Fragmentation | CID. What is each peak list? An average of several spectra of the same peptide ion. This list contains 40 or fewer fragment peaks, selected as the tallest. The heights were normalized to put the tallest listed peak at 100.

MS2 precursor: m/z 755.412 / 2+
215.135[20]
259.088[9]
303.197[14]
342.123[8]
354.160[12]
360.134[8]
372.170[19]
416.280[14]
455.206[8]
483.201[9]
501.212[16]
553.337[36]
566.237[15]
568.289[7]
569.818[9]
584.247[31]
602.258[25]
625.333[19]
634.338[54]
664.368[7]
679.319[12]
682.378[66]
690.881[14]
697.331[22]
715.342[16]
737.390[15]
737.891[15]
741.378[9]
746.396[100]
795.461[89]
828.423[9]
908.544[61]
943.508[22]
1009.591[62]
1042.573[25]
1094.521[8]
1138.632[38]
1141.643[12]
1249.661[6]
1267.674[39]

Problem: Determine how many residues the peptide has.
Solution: Residues: 13.

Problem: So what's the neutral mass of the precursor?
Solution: The expression (m/z − 1.00728) × 2 evaluates to 1508.809 Da.

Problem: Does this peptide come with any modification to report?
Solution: No, none.

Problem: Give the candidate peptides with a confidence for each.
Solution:
1. EIEETLLEHLGVK: 99%

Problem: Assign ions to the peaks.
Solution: a2+ (215.135) | internal-EE (259.088) | y3+ (303.197) | internal-EET-H2O (342.123) | b3-H2O+ (354.160) | internal-EET (360.134) | b3+ (372.170) | y4+ (416.280) | b4-H2O+ (483.201) | b4+ (501.212) | y5+ (553.337) | y10++ (569.818) | b5-H2O+ (584.247) | b5+ (602.258) | y11-H2O++ (625.333) | y11++ (634.338) | y6-H2O+ (664.368) | y6+ (682.378) | y12++ (690.881) | b6-H2O+ (697.331) | b6+ (715.342) | parent-H2O++ (746.396) | y7+ (795.461) | b7+ (828.423) | y8+ (908.544) | y9+ (1009.591) | b9+ (1094.521) | y10+ (1138.632) | y11-H2O+ (1249.661) | y11+ (1267.674)

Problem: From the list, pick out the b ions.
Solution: b3, b4, b5, b6, b7 and b9.

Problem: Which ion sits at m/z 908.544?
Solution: Assignment for m/z 908.544: y8+, i.e. the last 8 residues (LLEHLGVK), charge 1+.

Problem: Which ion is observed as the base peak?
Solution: The ion at m/z 746.396 is parent-H2O++, corresponding to the whole peptide after loss of water.